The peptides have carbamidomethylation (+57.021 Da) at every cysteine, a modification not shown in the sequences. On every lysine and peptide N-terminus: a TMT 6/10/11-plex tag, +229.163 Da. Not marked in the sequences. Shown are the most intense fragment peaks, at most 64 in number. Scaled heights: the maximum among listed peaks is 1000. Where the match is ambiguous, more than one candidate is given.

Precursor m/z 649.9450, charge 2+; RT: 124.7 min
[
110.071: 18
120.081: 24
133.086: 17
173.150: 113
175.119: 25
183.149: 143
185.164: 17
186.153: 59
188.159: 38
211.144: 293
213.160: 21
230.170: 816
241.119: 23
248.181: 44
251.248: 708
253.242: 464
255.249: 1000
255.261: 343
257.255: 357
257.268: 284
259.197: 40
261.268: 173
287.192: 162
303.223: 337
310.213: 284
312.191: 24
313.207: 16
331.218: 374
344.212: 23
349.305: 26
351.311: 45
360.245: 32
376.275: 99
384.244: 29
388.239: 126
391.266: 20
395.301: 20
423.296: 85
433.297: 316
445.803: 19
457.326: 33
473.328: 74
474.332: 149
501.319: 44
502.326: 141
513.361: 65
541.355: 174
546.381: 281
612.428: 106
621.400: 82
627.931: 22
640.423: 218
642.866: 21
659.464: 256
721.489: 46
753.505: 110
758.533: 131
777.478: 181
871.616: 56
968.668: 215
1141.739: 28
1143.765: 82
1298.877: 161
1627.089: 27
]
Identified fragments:
y1 376.275
y2 433.297
y3 546.381
y4 659.464
y5 758.533
y6 871.616
y7 968.668
b1 331.218
b3 541.355
b4 640.423
b5 753.505
a1 303.223
a3 513.361
a4 612.428
p 1298.877
int(PLV) 310.213
int(PLVI) 423.296
tag ion 230.170
Top candidate: TPLVIIGK, 0.99
Modified residues: only the fixed ones
Elemental formula: C56[13C]8H113N11[15N]2O14
Theoretical neutral mass: 1297.8739 Da
Matched intensity: 42%
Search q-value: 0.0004
Order not fixed by the main ion series: none

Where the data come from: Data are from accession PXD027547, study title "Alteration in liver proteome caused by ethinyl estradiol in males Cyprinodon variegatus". Source species: Cyprinodon variegatus. The study asks how the synthetic estrogen ethinyl estradiol changes the liver proteome of adult male sheepshead minnow. Fish were exposed to 100 ng/L ethinyl estradiol or a DMSO solvent control for 7 days. Five pools per treatment, each of three fish, were labelled in one TMT10-plex set and split into 8 fractions. Protease: trypsin. Instrument of acquisition: LTQ Orbitrap Elite.